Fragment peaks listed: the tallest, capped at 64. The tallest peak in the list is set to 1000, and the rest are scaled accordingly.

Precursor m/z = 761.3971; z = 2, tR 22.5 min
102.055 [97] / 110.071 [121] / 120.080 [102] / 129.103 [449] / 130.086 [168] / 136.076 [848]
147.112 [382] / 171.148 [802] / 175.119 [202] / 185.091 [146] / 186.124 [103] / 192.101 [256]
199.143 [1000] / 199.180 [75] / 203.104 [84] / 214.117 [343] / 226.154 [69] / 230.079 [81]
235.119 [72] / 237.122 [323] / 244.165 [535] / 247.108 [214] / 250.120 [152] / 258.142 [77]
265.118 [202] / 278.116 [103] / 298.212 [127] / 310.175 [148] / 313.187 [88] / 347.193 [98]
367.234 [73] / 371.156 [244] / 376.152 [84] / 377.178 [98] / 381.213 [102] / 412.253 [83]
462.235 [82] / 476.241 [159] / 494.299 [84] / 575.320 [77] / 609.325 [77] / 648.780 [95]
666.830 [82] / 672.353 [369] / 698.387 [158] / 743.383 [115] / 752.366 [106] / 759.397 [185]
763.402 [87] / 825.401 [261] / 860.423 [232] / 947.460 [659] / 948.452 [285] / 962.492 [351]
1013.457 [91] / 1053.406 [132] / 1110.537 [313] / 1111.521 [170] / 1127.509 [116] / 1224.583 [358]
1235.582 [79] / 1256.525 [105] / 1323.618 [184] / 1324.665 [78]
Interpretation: VVVNYSTSPVEAEK
Probability: 99%
Mods: none
Chemical formula: C67H108N16O24
Calculated monoisotopic mass: 1520.7722 Da
Precursor mass error: +4.9 ppm
Bond coverage: 10 of 13
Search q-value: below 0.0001
Observed mass: 1520.780 Da
Labelled peaks: 102.055: imm(E), 129.103: y1-H2O, 130.086: y1-NH3, 136.076: imm(Y), 147.112: y1, 171.148: a2, 185.091: int. SP, 186.124: int. VN-CO, 199.143: b2, 214.117: int. VN, 250.120: int. NY-CO, 258.142: y2-H2O, 278.116: int. NY, 298.212: b3, 313.187: int. VVN, 347.193: y3, 377.178: int. VNY, 412.253: b4, 476.241: y4, 575.320: b5, 672.353: y6, 759.397: y7, 763.402: b7, 860.423: y8, 947.460: y9, 1110.537: y10, 1224.583: y11, 1323.618: y12
Further peaks fit a co-eluting peptide: YTENGMSEDLAYK, charge 2, m/z 760.83; its peaks: 265.118: b2, 310.175: y2, 381.213: y3, 494.299: y4, 609.325: y5, 825.401: y7, 1013.457: y9, 1127.509: y10

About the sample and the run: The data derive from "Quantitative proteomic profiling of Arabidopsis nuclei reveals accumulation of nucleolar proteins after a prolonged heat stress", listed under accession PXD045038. Sample organism: Arabidopsis thaliana. Recorded for this sample: strain: Col-0; material: seedling nuclei; time: 15-day-old seedlings; medium: MS medium with 1% sucrose; extract: nuclear protein extract. Enzyme: trypsin. The spectra were recorded on Q Exactive Plus.